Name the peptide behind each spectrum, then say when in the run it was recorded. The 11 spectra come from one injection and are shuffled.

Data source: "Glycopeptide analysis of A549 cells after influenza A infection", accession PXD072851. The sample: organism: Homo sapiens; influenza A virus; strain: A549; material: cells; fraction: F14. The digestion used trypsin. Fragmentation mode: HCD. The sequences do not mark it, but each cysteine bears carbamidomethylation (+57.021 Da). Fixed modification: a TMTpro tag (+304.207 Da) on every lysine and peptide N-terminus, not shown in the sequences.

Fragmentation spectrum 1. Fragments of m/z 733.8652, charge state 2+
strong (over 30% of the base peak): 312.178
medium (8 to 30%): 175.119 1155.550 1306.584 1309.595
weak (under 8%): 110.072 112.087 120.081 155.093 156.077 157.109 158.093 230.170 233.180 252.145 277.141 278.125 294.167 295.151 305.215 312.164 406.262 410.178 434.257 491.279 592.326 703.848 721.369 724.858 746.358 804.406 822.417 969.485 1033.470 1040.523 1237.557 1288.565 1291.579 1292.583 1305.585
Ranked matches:
* EGTETFADHR - near certain
Fragment matches:
110.07 Imm-H
112.09 Imm-R-NH3
120.08 Imm-F
157.11 y1-H2O
158.09 y1-NH3
175.12 y1
294.17 y2-H2O
295.15 y2-NH3
305.22 tag ion
312.18 y2
406.26 a1
410.18 y3-NH3
434.26 b1
491.28 b2
592.33 b3
721.37 b4
724.86 p-H2O++
746.36 y6
804.41 b5-H2O
822.42 b5
969.49 b6
1033.47 y9
1040.52 b7
1155.55 b8
RT (min): 22.0

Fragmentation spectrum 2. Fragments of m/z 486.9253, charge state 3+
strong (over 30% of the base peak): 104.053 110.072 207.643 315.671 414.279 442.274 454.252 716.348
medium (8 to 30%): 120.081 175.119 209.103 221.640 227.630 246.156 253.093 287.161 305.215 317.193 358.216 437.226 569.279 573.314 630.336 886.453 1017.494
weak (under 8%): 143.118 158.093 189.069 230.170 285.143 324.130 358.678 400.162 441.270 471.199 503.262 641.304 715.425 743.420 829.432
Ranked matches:
* HMGLFDHAAR - near certain
Fragment matches:
104.05 Imm-M
110.07 Imm-H
120.08 Imm-F
158.09 y1-NH3
175.12 y1
189.07 internal-MG
209.10 internal-HA
221.64 b1++
227.63 y4++
246.16 y2
253.09 internal-DH
285.14 y5++
287.16 b2++
305.22 tag ion
315.67 b3++
317.19 y3
324.13 internal-DHA
358.68 y6++
400.16 internal-FDH
414.28 a1
437.23 y4-NH3
442.27 b1
454.25 y4
471.20 internal-FDHA
503.26 b6++
569.28 y5
573.31 b2
630.34 b3
715.43 a4
716.35 y6
743.42 b4
829.43 y7
886.45 y8
1017.49 y9
RT (min): 34.2

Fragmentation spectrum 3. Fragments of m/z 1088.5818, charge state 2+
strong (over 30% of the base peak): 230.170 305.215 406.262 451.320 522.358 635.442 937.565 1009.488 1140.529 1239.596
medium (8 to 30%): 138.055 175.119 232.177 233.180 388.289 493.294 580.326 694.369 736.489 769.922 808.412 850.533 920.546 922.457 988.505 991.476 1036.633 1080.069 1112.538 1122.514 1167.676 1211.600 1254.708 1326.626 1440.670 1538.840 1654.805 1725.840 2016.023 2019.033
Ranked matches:
* TSSNNNSMVSNTLAK - near certain
Fragment matches:
305.22 tag ion
406.26 b1
451.32 y1
493.29 b2
522.36 y2
580.33 b3
635.44 y3
694.37 b4
736.49 y4
808.41 b5
850.53 y5
920.55 y6-NH3
922.46 b6
937.57 y6
991.48 b7-H2O
1009.49 b7
1036.63 y7
1080.07 p-NH3++
1112.54 a8
1122.51 b8-H2O
1140.53 b8
1167.68 y8
1211.60 a9
1239.60 b9
1254.71 y9
1326.63 b10
1440.67 b11
1654.81 b13
1725.84 b14
RT (min): 49.9

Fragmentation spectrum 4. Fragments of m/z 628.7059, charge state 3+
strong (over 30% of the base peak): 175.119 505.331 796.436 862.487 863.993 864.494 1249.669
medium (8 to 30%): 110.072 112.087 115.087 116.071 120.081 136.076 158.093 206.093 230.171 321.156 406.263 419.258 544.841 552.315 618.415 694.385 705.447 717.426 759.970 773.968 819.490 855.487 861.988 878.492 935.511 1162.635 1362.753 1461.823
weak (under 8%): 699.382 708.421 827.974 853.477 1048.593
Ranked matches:
* TVISNLRPFTLYR - near certain
Fragment matches:
112.09 Imm-R-NH3
120.08 Imm-F
136.08 Imm-Y
158.09 y1-NH3
175.12 y1
321.16 y2-NH3
406.26 b1
505.33 b2
544.84 b7++
552.32 y4
618.42 b3
699.38 y5
705.45 b4
708.42 b10-H2O++
717.43 b10++
773.97 b11++
796.44 y6
819.49 b5
935.51 y7-NH3
1048.59 y8-NH3
1162.64 y9-NH3
1249.67 y10-NH3
1362.75 y11-NH3
1461.82 y12-NH3
RT (min): 92.2

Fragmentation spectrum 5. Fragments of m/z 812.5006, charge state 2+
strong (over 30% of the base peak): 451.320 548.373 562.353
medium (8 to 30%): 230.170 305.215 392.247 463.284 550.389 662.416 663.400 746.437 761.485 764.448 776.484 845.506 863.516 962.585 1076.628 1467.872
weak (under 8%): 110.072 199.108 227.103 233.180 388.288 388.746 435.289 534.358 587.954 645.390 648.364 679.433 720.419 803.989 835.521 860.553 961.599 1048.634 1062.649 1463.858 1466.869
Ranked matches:
* SAVTTVVNPK - near certain
Fragment matches:
305.22 tag ion
392.25 b1
435.29 a2
451.32 y1
463.28 b2
534.36 a3
548.37 y2
562.35 b3
645.39 b4-H2O
662.42 y3
663.40 b4
746.44 b5-H2O
761.49 y4
764.45 b5
803.99 p-NH3++
835.52 a6
845.51 b6-H2O
860.55 y5
863.52 b6
961.60 y6
962.59 b7
1048.63 a8
1062.65 y7
1076.63 b8
RT (min): 49.8

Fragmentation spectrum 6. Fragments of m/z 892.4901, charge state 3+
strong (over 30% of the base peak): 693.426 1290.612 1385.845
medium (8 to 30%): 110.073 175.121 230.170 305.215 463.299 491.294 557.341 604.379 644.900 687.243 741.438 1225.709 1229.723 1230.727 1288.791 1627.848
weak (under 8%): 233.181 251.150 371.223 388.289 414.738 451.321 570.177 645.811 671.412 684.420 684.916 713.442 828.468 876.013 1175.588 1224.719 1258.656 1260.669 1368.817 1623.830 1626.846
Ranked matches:
* WLHSMTDDPPTTKPLTAR - near certain
Fragment matches:
110.07 Imm-H
175.12 y1
251.15 internal-LH
305.22 tag ion
371.22 b3++
414.74 b4++
463.30 a1
491.29 b1
557.34 y5
604.38 b2
644.90 y9++
645.81 b8++
684.42 y10-H2O++
684.92 y10-NH3++
693.43 y10++
713.44 a3
741.44 b3
828.47 b4
1175.59 b7
1288.79 y9
1290.61 b8
1368.82 y10-NH3
1385.85 y10
RT (min): 71.3

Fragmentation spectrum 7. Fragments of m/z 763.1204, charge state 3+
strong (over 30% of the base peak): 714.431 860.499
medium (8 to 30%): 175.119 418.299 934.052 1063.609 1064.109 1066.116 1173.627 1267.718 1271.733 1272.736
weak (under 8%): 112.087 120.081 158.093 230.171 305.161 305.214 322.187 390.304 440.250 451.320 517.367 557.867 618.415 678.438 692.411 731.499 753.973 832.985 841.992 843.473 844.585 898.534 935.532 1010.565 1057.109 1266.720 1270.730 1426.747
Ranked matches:
* LVTLLNRPTDPASLAVFR - near certain
Fragment matches:
112.09 Imm-R-NH3
120.08 Imm-F
158.09 y1-NH3
175.12 y1
305.16 y2-NH3
305.21 tag ion
322.19 y2
390.30 a1
418.30 b1
440.25 internal-PASLA
517.37 b2
557.87 b7++
618.42 b3
692.41 y6
714.43 b10++
731.50 b4
832.99 b13-H2O++
841.99 b13++
843.47 y8-NH3
844.59 b5
860.50 y8
898.53 b14++
934.05 b15++
935.53 y17++
1173.63 y11
1426.75 y13-NH3
RT (min): 112.2

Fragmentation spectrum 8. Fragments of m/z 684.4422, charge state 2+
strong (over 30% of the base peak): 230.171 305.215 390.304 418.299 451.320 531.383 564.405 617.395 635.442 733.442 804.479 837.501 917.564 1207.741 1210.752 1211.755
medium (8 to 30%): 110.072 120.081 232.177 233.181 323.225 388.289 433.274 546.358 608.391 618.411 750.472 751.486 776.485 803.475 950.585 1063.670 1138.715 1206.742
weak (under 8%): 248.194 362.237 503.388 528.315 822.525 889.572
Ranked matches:
* LISDALK - near certain
Fragment matches:
305.22 tag ion
390.30 a1
418.30 b1
451.32 y1
503.39 a2
531.38 b2
564.41 y2
618.41 b3
635.44 y3
733.44 b4
750.47 y4
776.49 a5
804.48 b5
837.50 y5
889.57 a6
917.56 b6
950.59 y6
RT (min): 78.9

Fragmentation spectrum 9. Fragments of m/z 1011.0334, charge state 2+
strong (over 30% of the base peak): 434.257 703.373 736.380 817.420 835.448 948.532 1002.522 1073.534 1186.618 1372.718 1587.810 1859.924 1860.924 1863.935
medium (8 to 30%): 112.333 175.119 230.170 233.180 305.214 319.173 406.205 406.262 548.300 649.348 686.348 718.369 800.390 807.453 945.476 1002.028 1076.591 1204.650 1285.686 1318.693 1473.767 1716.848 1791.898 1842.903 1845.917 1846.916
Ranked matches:
* ENTSVLQQNPSLSGSR - near certain
Fragment matches:
175.12 y1
305.21 tag ion
319.17 y3
406.21 y4
406.26 a1
434.26 b1
548.30 b2
649.35 b3
686.35 y7-NH3
703.37 y7
718.37 b4-H2O
736.38 b4
800.39 y8-NH3
807.45 a5
817.42 y8
835.45 b5
945.48 y9
948.53 b6
1002.03 p-H2O++
1002.52 p-NH3++
1073.53 y10
1076.59 b7
1186.62 y11
1204.65 b8
1285.69 y12
1318.69 b9
1372.72 y13
1473.77 y14
1587.81 y15
RT (min): 43.2

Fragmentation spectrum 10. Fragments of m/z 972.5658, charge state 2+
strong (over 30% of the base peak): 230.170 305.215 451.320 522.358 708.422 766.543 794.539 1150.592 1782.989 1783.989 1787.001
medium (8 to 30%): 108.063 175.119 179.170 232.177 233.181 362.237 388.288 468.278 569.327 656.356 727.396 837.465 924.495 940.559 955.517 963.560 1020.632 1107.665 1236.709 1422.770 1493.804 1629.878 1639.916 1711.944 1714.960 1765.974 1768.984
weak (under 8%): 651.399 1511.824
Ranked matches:
* GKPESEGEAK - near certain
Fragment matches:
305.22 tag ion
362.24 b1
451.32 y1
522.36 y2
651.40 y3
708.42 y4
766.54 a2
794.54 b2
837.47 y5
924.50 y6
963.56 p-H2O++
1020.63 b4
1107.67 b5
1150.59 y8
1236.71 b6
1422.77 b8
1493.80 b9
RT (min): 23.8

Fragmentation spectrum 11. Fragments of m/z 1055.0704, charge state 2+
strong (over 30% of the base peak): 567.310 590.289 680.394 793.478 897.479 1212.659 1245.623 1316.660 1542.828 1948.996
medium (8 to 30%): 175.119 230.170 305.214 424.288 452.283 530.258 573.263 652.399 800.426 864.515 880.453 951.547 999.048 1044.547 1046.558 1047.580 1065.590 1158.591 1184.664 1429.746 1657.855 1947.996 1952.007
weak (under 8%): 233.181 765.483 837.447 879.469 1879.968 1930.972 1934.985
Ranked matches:
* FDLLASNFPPLPGSSSR - near certain
Fragment matches:
175.12 y1
305.21 tag ion
424.29 a1
452.28 b1
567.31 b2
573.26 y6-NH3
590.29 y6
652.40 a3
680.39 b3
765.48 a4
793.48 b4
800.43 y8
864.52 b5
879.47 y9-H2O
880.45 y9-NH3
897.48 y9
951.55 b6
1044.55 y10
1046.56 p-NH3++
1047.58 b7-H2O
1065.59 b7
1158.59 y11
1184.66 a8
1212.66 b8
1245.62 y12
1316.66 y13
1429.75 y14
1542.83 y15
1657.86 y16
RT (min): 114.3